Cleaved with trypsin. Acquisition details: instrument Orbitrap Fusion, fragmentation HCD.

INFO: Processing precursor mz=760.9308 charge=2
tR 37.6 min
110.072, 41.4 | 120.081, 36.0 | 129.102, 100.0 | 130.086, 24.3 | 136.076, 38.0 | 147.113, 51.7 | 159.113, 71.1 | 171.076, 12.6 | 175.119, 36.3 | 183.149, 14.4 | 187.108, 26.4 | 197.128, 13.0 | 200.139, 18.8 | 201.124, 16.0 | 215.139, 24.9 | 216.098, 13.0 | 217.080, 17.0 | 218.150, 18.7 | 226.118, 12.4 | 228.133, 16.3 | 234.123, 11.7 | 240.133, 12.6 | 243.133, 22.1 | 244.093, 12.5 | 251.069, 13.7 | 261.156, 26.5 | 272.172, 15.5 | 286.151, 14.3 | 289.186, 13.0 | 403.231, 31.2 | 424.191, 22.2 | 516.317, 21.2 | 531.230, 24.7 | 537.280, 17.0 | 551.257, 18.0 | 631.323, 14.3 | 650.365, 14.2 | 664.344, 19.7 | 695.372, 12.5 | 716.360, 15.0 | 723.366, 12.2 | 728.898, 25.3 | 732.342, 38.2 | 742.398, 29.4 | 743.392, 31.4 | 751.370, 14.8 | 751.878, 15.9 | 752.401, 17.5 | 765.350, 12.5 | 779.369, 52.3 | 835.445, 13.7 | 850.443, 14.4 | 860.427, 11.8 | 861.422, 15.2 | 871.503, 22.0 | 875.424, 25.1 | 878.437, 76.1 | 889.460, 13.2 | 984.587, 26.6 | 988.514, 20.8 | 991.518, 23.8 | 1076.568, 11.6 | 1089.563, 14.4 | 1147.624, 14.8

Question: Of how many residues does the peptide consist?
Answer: It contains 14 residues.

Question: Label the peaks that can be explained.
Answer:
147.113  y1 +K
261.156  y2 +N
871.503  y8
984.587  y9 +L
424.191  b4
537.280  b5 +I
650.365  b6 +L
835.445  b8 +GQ
1147.624  b11 +LQA
129.102  y1-H2O
130.086  y1-NH3
110.072  Imm-H

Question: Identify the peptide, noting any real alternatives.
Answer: TQGHILGQLQAINK (confidence 0.99)